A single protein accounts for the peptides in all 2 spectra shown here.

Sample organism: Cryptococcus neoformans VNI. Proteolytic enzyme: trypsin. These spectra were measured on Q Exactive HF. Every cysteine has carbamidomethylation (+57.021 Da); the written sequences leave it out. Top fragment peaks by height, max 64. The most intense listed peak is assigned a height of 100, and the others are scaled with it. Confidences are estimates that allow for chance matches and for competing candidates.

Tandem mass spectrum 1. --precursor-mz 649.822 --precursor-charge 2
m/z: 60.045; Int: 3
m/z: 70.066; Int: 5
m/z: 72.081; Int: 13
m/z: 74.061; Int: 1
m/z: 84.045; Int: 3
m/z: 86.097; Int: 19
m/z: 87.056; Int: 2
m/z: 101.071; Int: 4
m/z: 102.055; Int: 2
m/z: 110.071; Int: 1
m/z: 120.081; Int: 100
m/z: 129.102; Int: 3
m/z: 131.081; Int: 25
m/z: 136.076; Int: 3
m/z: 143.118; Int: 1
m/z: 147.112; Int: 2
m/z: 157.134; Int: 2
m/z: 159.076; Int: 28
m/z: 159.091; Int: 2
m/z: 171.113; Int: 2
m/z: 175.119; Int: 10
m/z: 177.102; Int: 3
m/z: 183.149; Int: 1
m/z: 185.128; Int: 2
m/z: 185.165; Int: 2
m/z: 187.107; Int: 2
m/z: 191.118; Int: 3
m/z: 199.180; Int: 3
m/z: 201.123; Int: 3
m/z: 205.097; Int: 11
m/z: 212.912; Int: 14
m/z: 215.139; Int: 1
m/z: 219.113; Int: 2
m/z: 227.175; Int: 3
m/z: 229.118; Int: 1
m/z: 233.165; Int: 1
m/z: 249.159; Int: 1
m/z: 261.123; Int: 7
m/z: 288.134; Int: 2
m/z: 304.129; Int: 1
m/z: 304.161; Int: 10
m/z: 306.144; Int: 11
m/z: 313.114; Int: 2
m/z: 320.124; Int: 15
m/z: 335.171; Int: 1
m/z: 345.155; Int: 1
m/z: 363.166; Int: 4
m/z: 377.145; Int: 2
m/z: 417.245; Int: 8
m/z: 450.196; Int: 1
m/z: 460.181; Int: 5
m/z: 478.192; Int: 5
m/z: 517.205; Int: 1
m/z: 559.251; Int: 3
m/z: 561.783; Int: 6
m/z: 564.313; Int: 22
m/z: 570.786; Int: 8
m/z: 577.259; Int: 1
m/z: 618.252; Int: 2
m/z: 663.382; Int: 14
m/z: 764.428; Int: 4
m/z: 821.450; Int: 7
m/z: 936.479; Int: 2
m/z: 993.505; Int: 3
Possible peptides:
1. SAFGDGTVFIER (99%)
Fragment matches: {"a1": 60.045, "Imm-V": 72.081, "Imm-T": 74.061, "Imm-E-H2O": 84.045, "Imm-L/I": 86.097, "Imm-E": 102.055, "Imm-F": 120.081, "a2": 131.081, "b2": 159.076, "y1": 175.119, "int FG-CO": 177.102, "int AF-CO": 191.118, "int TV": 201.123, "int FG": 205.097, "int AF": 219.113, "b3-H2O": 288.134, "y2": 304.161, "b3": 306.144, "int FGD": 320.124, "a4": 335.171, "b4-H2O": 345.155, "b4": 363.166, "int FGDG": 377.145, "y3": 417.245, "a5": 450.196, "b5-H2O": 460.181, "b5": 478.192, "b6-H2O": 517.205, "y10-H2O++": 561.783, "y4": 564.313, "y10++": 570.786, "b7-H2O": 618.252, "y5": 663.382, "y6": 764.428, "y7": 821.450, "y8": 936.479, "y9": 993.505}

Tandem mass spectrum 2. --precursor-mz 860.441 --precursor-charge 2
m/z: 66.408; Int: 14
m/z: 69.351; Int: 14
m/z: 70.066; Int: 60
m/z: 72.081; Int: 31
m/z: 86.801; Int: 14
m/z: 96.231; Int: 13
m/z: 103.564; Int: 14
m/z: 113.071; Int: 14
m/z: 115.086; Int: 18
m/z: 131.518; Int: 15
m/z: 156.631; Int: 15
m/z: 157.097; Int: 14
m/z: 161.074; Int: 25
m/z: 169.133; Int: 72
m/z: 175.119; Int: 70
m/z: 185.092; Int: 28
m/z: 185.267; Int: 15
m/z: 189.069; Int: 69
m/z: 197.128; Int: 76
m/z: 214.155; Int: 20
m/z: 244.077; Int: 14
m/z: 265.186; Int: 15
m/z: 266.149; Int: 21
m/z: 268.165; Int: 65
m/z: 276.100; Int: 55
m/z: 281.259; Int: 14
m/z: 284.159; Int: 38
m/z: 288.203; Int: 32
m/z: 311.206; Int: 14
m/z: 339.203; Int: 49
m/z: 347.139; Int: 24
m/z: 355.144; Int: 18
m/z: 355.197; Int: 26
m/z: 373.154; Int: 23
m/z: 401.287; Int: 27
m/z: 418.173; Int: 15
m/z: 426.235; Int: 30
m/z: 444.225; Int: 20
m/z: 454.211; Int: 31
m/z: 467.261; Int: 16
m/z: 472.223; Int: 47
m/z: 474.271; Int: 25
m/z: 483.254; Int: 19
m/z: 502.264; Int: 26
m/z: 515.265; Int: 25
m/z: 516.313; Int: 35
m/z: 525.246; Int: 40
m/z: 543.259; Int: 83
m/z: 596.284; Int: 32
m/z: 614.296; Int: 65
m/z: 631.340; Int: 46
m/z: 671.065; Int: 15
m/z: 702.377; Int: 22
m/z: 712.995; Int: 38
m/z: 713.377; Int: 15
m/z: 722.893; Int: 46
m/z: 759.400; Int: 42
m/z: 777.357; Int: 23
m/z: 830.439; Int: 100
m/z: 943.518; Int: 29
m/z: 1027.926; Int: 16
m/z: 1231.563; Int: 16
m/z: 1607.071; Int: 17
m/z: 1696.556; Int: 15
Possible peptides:
1. GMSPVAAYLAQDDIIR (99%)
Fragment matches: {"Imm-P": 70.066, "Imm-V": 72.081, "int SP-CO": 157.097, "a2": 161.074, "int PV-CO": 169.133, "y1": 175.119, "int SP": 185.092, "b2": 189.069, "int PV": 197.128, "int SPV-H2O": 266.149, "int PVA": 268.165, "b3": 276.100, "int SPV": 284.159, "y2": 288.203, "int PVAA": 339.203, "b4-H2O": 355.144, "int SPVA": 355.197, "b4": 373.154, "y3": 401.287, "a5": 444.225, "b5-H2O": 454.211, "b5": 472.223, "int PVAAY": 502.264, "a6": 515.265, "y4": 516.313, "b6-H2O": 525.246, "b6": 543.259, "b7-H2O": 596.284, "b7": 614.296, "y5": 631.340, "y13++": 722.893, "y6": 759.400, "b8": 777.357, "y7": 830.439, "y8": 943.518}

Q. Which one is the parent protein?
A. Pyruvate carboxylase (CNAG_05907, J9VP17).

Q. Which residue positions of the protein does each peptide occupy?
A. GMSPVAAYLAQDDIIR (106-121), SAFGDGTVFIER (243-254).

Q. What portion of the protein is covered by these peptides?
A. The covered part amounts to 28 of 1203 residues (2%).